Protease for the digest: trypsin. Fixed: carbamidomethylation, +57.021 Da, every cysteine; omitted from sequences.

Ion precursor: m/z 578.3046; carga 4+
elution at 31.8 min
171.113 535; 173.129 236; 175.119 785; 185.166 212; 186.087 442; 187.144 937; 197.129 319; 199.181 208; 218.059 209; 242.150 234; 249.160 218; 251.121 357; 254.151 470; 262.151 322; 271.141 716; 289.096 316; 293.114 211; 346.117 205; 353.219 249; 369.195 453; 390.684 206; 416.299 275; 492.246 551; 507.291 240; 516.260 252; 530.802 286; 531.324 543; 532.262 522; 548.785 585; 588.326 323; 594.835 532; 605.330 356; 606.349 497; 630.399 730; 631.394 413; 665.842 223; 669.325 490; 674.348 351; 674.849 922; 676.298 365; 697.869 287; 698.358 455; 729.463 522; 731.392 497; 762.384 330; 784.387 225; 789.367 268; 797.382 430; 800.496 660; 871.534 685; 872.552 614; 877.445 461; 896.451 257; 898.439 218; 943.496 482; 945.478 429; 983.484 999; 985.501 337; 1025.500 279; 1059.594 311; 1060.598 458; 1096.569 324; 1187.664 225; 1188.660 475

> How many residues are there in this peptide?
Its length is 21 residues.

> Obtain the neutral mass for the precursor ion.
(m/z − 1.00728) × 4 = 2309.189 Da.

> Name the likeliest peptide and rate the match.
GLTPGVVYEGQLISVQHYGHR
Confidence: very strong, 99%
Other contenders: none close

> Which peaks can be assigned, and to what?
175.119,y1
532.262,y4
669.325,y5
797.382,y6
896.451,y7
983.484,y8
492.246,y8^2
1096.569,y9
548.785,y9^2
605.330,y10^2
697.869,y12^2
762.384,y13^2
171.113,b2
390.684,y6-NH3^2
254.151,b3-H2O
507.291,b6-H2O
353.219,int PGVV
Probably co-isolated: AAQLCGAGMAAVVDKIR (3+), giving b3 271.141, y3 416.299, y4 531.324, y5 630.399, y6 729.463, y7 800.496, y8 871.534, y10 1059.594, y12 1187.664